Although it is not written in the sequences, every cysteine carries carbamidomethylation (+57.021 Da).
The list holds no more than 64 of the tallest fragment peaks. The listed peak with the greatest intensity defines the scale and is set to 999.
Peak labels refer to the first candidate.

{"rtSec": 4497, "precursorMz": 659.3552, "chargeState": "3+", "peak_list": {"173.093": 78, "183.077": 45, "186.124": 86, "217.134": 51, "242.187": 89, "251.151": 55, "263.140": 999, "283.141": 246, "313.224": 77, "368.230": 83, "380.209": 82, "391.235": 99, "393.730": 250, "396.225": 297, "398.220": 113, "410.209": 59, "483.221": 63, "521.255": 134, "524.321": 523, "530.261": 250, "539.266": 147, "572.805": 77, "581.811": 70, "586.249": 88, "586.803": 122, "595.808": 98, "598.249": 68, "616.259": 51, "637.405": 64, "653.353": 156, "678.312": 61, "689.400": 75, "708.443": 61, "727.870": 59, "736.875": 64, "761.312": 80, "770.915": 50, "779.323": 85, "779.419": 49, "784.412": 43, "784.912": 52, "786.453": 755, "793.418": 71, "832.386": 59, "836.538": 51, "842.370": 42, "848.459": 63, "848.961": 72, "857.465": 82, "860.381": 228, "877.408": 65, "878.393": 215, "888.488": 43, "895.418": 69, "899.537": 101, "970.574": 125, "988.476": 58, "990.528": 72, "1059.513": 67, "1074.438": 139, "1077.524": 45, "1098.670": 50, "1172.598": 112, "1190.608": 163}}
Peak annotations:
  263.14 y2 +PF
  391.24 y3 +K
  689.40 y6 +GQL
  786.45 y7 +P
  393.73 y7(2+)
  899.54 y8 +L
  970.57 y9 +A
  1098.67 y10 +K
  888.49 y16(2+)
  616.26 b6
  779.32 b7 +Y
  878.39 b8 +V
  1077.52 b10 +KA
  539.27 b10(2+)
  1190.61 b11 +L
  595.81 b11(2+)
  736.88 b14(2+) +PGQ
  793.42 b15(2+) +L
  857.47 b16(2+) +K
  183.08 b2-H2O
  483.22 b5-H2O
  598.25 b6-H2O
  761.31 b7-H2O
  860.38 b8-H2O
  988.48 b9-H2O
  1059.51 b10-H2O
  530.26 b10-H2O(2+)
  1172.60 b11-H2O
  586.80 b11-H2O(2+)
  727.87 b14-H2O(2+)
  784.41 b15-H2O(2+)
  848.46 b16-H2O(2+)
  173.09 a2
  653.35 parent-H2O(3+)
  186.12 internal GK
  242.19 internal LK
  283.14 internal PGQ
  313.22 internal KAL
  396.23 internal LPGQ
  524.32 internal PGQLK
  784.91 b15-H2O(2+) isotope
  848.96 b16-H2O(2+) isotope
Putative peptide: EAGKDDYVKALPGQLKPF (confidence 99%)
Modified residues: none
Calculated monoisotopic mass: 1975.0415 Da
Precursor mass error: +1.2 ppm
Intensity explained: 80%
Cleavages seen: 11 of 17
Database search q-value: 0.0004
Source protein: Glutathione S-transferase P (GSTP1, P09211)
Organism: Homo sapiens
Stretches of unproven order: E1-A2, G3-D6, G13-Q14, P17-F18

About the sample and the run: Species of origin: Homo sapiens. Proteins were cut into peptides with chymotrypsin. Which fragmentation method? HCD.